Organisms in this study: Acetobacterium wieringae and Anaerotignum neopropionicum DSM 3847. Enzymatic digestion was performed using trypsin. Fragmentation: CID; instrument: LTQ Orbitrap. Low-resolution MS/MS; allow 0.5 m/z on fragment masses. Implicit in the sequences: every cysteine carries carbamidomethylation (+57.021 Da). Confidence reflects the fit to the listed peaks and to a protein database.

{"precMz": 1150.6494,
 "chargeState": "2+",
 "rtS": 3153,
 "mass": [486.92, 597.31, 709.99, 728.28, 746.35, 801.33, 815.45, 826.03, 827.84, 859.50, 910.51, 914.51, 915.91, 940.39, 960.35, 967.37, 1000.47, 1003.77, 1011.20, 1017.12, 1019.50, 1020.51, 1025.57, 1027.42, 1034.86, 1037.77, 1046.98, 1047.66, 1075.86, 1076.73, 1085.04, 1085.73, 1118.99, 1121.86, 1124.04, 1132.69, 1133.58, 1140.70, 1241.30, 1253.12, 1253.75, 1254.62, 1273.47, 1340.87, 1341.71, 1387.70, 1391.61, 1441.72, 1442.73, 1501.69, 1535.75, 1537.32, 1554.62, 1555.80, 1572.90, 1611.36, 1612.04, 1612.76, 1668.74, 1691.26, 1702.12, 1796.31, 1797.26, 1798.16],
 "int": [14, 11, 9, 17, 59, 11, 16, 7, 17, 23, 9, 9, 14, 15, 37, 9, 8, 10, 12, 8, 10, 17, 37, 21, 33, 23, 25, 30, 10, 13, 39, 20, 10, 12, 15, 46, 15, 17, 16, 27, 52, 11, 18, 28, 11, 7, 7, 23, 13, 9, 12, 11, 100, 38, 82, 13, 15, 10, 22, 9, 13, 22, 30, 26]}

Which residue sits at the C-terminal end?
L/I, that is, leucine or isoleucine.

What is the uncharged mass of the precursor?
Result 2299.284 Da; calc: (m/z − 1.00728) × 2.

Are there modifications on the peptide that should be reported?
Nope.

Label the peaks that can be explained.
1554.62 (b14) | 1572.90 (y16) | 746.35 (y8) | 1253.75 (b11) | 1085.04 (b21(2+) or y21-18(2+)) | 1555.80 (b14 isotope) | 960.35 (y10) | 1034.86 (b20(2+)) | 1047.66 (y11) | 1340.87 (b12) | 1037.77 (y20(2+)) | 1441.72 (b13) | 859.50 (y9) | 1668.74 (b16) | 1027.42 (b9) | 1273.47 (y13) | 1140.70 (b10) | 728.28 (b6 or y8-18) | 940.39 (b8) | 1612.04 (b15) | 1442.73 (b13 isotope) | 1341.71 (b12 isotope) | 1254.62 (b11 isotope) | 826.03 (b16-18(2+))

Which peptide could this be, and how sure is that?
IILMEKPDSILSTLGGQTGLTL (prob. 0.99)

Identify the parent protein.
Carbamoyl phosphate synthase large chain (carB, A0A1F2PHG7, Acetobacterium wieringae), residues 77 to 98.